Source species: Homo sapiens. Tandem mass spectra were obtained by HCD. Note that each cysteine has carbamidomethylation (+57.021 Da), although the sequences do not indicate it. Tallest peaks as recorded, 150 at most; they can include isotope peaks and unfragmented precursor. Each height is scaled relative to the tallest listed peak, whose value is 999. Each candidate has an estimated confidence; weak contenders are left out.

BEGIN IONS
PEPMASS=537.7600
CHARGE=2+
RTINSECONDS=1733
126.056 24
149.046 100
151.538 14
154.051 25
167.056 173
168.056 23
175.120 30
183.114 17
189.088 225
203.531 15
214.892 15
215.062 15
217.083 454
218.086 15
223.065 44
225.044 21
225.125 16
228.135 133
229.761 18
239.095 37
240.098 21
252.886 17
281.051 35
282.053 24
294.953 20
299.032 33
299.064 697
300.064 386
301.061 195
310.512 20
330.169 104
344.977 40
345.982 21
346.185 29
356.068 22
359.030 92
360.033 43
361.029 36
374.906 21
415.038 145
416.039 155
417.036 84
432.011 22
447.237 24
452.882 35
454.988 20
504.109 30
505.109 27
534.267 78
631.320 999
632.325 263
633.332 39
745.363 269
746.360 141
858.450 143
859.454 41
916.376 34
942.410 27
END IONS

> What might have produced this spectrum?
SELNPSTGNR
ID confidence: 0.90

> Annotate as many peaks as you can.
175.120  y1
189.088  a2
217.083  b2
218.086  b2 M+1
228.135  LN internal
330.169  b3
346.185  y3
447.237  y4
534.267  y5
631.320  y6
632.325  y6 M+1
633.332  y6 M+2
745.363  y7
746.360  y7 M+1
858.450  y8
859.454  y8 M+1

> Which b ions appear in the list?
b2 and b3.

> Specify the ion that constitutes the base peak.
m/z 631.320, ion y6, the last 6 residues (PSTGNR), charge 1+.